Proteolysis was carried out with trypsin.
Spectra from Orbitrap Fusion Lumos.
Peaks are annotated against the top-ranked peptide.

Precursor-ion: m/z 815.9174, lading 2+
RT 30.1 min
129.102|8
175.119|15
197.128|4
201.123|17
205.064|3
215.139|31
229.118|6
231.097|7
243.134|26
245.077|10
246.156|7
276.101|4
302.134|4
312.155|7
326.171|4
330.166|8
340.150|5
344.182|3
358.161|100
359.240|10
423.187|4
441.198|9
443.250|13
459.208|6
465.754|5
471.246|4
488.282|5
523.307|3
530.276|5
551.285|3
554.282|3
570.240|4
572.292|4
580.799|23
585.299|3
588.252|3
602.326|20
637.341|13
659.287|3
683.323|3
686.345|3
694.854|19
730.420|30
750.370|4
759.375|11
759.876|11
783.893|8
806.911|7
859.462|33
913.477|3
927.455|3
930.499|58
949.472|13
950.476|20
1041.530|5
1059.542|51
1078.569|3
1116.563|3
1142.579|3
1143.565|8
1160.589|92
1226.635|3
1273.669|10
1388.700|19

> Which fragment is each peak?
y1 175.119 | y2 246.156 | y3 359.240 | y4 488.282 | y5 602.326 | y6 730.420 | y7 859.462 | y8 930.499 | y8++ 465.754 | y9 1059.542 | y9++ 530.276 | y10 1160.589 | y10++ 580.799 | y11 1273.669 | y11++ 637.341 | y12 1388.700 | y12++ 694.854 | y13++ 759.375 | b2 243.134 | b3 358.161 | b4 471.246 | b5 572.292 | y5-NH3 585.299 | y8-NH3 913.477 | y9-H2O 1041.530 | y10-H2O 1142.579 | y12-NH3++ 686.345 | y13-H2O++ 750.370 | b3-H2O 340.150 | b5-H2O 554.282 | b6-H2O 683.323 | a2 215.139 | a3 330.166 | a4 443.250 | parent-H2O++ 806.911 | int. DI-CO 201.123 | int. DI 229.118 | int. TE 231.097 | int. ED 245.077 | int. TEA 302.134 | int. ITE-H2O 326.171 | int. ITE 344.182 | int. EDIT 459.208 | y13++ M+1 759.876

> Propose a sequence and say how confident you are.
LEDITEAEKNEIAR
ID confidence: very strong
Other contenders: nothing close

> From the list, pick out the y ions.
y1, y2, y3, y4, y5, y6, y7, y8, y9, y10, y11, y12 and y13.